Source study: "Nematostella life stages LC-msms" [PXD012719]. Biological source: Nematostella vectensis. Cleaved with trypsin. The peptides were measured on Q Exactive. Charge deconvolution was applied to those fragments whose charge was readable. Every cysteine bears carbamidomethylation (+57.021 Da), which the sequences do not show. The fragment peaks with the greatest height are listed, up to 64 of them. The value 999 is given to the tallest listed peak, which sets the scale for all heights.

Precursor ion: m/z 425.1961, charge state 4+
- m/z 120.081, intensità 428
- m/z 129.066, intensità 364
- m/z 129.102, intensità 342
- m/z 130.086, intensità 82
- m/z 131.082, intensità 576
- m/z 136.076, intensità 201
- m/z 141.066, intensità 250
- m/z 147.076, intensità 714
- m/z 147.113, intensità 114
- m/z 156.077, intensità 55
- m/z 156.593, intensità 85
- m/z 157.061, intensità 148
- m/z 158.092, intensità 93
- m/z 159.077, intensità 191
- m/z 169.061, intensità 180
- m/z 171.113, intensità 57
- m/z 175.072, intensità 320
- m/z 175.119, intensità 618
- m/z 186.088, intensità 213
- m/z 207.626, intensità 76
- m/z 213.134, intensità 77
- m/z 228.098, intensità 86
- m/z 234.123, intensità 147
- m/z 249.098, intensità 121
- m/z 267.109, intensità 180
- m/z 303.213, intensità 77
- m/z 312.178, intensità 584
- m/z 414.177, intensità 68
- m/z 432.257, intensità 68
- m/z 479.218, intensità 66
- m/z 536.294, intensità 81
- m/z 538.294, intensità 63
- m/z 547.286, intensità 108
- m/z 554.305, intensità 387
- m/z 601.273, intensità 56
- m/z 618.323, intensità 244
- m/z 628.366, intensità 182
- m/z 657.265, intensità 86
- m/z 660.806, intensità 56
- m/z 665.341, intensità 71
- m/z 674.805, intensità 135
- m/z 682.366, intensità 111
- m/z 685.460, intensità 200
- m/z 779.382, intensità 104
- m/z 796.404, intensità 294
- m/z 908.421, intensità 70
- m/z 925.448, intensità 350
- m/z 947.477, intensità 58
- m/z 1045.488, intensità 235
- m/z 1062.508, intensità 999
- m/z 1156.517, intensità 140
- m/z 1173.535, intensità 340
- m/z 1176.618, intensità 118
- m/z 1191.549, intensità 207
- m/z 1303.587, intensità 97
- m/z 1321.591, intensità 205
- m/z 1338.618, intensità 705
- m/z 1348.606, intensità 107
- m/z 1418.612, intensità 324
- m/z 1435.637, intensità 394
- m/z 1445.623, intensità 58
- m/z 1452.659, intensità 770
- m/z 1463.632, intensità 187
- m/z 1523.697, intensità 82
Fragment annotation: y8 1062.508 | y11 1452.659 | a2 147.076 | y10 1338.618 | y1 175.119 | y2 312.178 | SA-CO internal 131.082 | immonium F 120.081 | y11-NH3 1435.637 | y4 554.305 | y7 925.448 | y9-H2O 1173.535 | b2 175.072 | y6 796.404 | SA-H2O internal 141.066 | y8-NH3 1045.488 | AN internal 186.088 | y9 1191.549 | y10-NH3 1321.591 | SA internal 159.077 | EH internal 267.109 | b2-H2O 157.061 | EH-H2O internal 249.098 | y5 682.366 | y6-NH3 779.382 | y1-NH3 158.092 | b3-H2O 228.098 | y2(2+) 156.593 | y12 1523.697 | y4-H2O 536.294 | y3(2+) 213.134 | y5-NH3 665.341 | y7-NH3 908.421 | FEH internal 414.177 | y10-H2O(2+) 660.806
Interpretation: SSANFEHENQELHR
Match probability: 0.99
Competing matches: -
Modified residues: none; Calculated mass: 1696.7554 Da; Explained intensity: 72%